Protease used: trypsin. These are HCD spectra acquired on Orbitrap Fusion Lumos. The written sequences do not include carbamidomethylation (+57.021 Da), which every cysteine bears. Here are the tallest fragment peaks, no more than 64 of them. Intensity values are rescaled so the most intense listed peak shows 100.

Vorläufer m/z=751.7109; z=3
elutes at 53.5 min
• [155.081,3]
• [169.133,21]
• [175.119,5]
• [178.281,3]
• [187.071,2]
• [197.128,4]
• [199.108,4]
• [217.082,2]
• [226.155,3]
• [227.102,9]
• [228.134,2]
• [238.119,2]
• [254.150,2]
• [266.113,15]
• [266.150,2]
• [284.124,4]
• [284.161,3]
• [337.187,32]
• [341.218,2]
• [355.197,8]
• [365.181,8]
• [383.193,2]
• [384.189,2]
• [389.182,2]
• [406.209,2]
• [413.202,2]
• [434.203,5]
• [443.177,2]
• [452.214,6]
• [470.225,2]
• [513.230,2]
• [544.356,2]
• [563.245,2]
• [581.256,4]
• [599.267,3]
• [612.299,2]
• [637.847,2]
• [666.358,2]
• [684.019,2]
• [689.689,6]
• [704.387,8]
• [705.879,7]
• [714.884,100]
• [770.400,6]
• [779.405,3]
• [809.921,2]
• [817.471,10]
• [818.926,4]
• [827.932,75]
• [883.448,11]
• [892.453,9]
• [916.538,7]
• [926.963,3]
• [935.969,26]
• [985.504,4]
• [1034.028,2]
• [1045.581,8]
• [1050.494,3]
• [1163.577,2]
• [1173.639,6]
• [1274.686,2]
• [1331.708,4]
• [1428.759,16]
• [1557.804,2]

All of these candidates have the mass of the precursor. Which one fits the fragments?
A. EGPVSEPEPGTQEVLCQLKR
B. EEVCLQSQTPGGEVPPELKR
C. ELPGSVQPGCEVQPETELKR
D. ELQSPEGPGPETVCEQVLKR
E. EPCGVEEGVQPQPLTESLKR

Option A. A count of matched b and y ions gives 25 for A, 2 for B, 1 for C, 1 for D and 2 for E.

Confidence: confident
Ion assignments:
mz,ion
714.88,y12++
827.93,y14++
935.97,y16++
169.13,internal PV-CO
1428.76,y12+
266.11,b3-H2O+
883.45,y15-H2O++
817.47,y6+
227.10,internal EP
892.45,y15++
355.20,a4+
365.18,b4-H2O+
1045.58,y8+
704.39,y5+
916.54,y7+
705.88,y12-H2O++
770.40,y13-H2O++
452.21,b5-H2O+
689.69,y18+++
1173.64,y9+
175.12,y1+
818.93,y14-H2O++
284.12,b3+
197.13,internal PV
581.26,b6-H2O+
985.50,y17++
1331.71,y11+
199.11,internal EP-CO
779.41,y13++
599.27,b6+
155.08,internal GP
926.96,y16-H2O++
284.16,internal PVS
383.19,b4+
217.08,internal SE
413.20,internal PVSE
612.30,internal PGTQEV
254.15,internal GPV
637.85,y10++
513.23,internal PGTQE
384.19,internal PGTQ
1034.03,y18++
544.36,y4+
470.23,b5+
1274.69,y10+
266.15,internal PVS-H2O
666.36,y11++
1557.80,y13+
187.07,b2+
443.18,internal SEPE